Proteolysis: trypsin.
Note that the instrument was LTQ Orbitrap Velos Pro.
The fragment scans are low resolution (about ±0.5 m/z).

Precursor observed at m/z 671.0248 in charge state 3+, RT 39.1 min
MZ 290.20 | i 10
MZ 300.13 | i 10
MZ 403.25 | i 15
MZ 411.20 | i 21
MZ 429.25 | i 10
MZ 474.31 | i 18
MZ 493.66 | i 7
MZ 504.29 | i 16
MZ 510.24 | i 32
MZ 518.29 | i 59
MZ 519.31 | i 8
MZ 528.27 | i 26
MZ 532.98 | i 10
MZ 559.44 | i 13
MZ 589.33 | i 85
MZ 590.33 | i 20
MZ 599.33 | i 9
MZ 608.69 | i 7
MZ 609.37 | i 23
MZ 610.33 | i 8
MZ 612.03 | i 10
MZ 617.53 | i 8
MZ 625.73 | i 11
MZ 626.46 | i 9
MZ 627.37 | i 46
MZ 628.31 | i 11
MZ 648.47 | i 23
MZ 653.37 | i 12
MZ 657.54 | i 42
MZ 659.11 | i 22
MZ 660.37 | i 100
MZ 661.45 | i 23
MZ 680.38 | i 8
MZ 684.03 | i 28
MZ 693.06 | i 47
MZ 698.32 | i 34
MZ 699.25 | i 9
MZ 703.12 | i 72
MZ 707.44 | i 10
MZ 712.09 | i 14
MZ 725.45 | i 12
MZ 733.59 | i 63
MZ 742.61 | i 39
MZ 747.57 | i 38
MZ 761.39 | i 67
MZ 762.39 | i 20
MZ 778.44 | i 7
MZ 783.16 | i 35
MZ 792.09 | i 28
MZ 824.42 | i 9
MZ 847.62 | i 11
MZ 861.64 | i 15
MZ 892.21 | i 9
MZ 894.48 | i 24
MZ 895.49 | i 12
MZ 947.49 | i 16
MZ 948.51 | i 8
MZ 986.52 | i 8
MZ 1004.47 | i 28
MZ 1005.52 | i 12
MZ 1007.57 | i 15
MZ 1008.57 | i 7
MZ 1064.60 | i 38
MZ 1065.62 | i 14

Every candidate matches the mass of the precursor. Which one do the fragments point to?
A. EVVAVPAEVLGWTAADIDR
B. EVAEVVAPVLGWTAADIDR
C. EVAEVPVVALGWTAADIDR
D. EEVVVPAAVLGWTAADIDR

B: EVAEVVAPVLGWTAADIDR. Matched b and y ion counts: 15 for A, 24 for B, 20 for C and 15 for D.

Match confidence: high
Assigned peaks:
290.20  y2
300.13  b3
403.25  y3
411.20  b4-H2O
429.25  b4
474.31  y8++
493.66  y9-H2O++
504.29  b10++
510.24  b5-H2O
518.29  y4
519.31  y4 iso1
528.27  b5
532.98  b11++
559.44  y10++
589.33  y5
590.33  y5 iso1
599.33  a6
608.69  y11++
627.37  b6
628.31  b6 iso1
648.47  y12-H2O++
657.54  y12++
660.37  y6
661.45  y6 iso1
680.38  b7-H2O
684.03  y13-H2O++
693.06  y13++
698.32  b7
699.25  b7 iso1
703.12  b14-H2O++
712.09  b14++
742.61  y14++
747.57  b15++
761.39  y7
762.39  y7 iso1
778.44  b8-NH3
792.09  y15++
847.62  y16-H2O++
861.64  b17++
892.21  y17++
894.48  b9
895.49  b9 iso1
947.49  y8
948.51  y8 iso1
986.52  y9-H2O
1004.47  y9
1005.52  y9 iso1
1007.57  b10
1008.57  b10 iso1
1064.60  b11
1065.62  b11 iso1